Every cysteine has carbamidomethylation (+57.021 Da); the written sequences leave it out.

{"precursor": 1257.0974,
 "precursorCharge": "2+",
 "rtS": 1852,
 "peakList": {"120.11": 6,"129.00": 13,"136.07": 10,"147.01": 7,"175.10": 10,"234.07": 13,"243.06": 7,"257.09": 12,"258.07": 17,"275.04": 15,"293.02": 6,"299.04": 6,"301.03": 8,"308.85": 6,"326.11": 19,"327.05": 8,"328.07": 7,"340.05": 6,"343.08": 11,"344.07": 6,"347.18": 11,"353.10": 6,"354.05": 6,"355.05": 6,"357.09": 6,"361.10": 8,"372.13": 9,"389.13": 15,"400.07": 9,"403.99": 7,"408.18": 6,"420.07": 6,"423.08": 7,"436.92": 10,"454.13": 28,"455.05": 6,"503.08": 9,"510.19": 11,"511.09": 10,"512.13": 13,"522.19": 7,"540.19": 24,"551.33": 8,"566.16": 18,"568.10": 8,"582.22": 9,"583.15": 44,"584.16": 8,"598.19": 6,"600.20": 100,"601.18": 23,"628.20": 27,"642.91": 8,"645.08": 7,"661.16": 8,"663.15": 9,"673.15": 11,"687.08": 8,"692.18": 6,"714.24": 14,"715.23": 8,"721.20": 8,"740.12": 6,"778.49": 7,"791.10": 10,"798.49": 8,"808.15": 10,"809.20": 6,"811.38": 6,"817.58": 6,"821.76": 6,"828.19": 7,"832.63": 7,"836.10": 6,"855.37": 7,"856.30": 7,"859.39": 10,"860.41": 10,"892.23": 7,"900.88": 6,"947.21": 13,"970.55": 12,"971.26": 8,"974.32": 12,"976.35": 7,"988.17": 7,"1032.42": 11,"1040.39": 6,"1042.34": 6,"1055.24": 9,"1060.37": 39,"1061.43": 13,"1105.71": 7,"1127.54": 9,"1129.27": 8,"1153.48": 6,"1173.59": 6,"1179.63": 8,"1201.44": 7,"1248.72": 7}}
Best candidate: EQCDKFYDLIQVDSVYYISK
Match probability: 98%
Mods: only the fixed ones
Chemical formula: C114H169N25O37S
Calculated monoisotopic mass: 2512.1832 Da
Error: -1.2 ppm
Bond coverage: 13 of 19
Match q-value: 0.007
From protein: Replication protein A 70 kDa DNA-binding subunit (RPA1, Q24492)
Protein positions: 222-241
Species: Drosophila melanogaster
Observed mass: 2512.180 Da
Residues whose order the peaks leave open: E1-Q2, C3-K5, Q11-V12, S14-V15
Peak labels: imm F at 120.11, y1-H2O at 129.00, imm Y at 136.07, y1 at 147.01, y2 at 234.07, b2 at 258.07, y3 at 347.18, b3-H2O at 400.07, y4 at 510.19, b5 at 661.16, y5 at 673.15, y12²⁺ at 714.24, b6 at 808.15, b6 iso1 at 809.20, y7 at 859.39, b7 at 971.26, y8 at 974.32, y10 at 1201.44

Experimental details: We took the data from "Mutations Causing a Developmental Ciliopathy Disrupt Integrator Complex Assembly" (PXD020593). Organisms in this study: Drosophila melanogaster and Homo sapiens. Recorded for this sample: strain: S2. For digestion, trypsin was used. For these measurements the instrument was Orbitrap Fusion. Expect fragment mass errors of up to 0.5 m/z.